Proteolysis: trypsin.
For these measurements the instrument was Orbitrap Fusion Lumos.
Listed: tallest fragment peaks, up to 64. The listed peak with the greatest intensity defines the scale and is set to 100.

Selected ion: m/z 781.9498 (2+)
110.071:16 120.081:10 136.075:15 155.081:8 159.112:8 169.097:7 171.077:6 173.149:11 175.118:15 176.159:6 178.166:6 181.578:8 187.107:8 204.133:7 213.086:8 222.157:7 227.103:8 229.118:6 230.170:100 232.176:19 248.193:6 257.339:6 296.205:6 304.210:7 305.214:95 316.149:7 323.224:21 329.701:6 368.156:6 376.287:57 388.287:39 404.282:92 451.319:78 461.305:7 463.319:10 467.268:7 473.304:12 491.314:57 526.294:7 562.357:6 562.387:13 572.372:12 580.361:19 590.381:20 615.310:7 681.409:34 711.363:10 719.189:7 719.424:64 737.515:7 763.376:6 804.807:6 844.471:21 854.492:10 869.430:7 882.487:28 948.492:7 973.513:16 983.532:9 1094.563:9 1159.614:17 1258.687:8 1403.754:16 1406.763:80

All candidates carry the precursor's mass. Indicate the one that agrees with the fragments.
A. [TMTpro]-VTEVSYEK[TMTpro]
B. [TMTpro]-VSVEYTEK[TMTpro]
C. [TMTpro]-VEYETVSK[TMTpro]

B
A count of matched b and y ions gives 5 for A, 12 for B and 3 for C.

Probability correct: 0.99
Peak labels: 451.319 y1 | 580.361 y2 | 681.409 y3 | 844.471 y4 | 973.513 y5 | 1159.614 y7 | 404.282 b1 | 491.314 b2 | 590.381 b3 | 719.424 b4 | 882.487 b5 | 983.532 b6 | 473.304 b2-H2O | 572.372 b3-H2O | 1094.563 b7-H2O | 376.287 a1 | 463.319 a2 | 562.387 a3 | 854.492 a5 | 159.112 internal SV-CO | 169.097 internal SV-H2O | 187.107 internal SV | 229.118 internal VE | 316.149 internal SVE | 136.075 immonium Y | 305.214 cleaved tag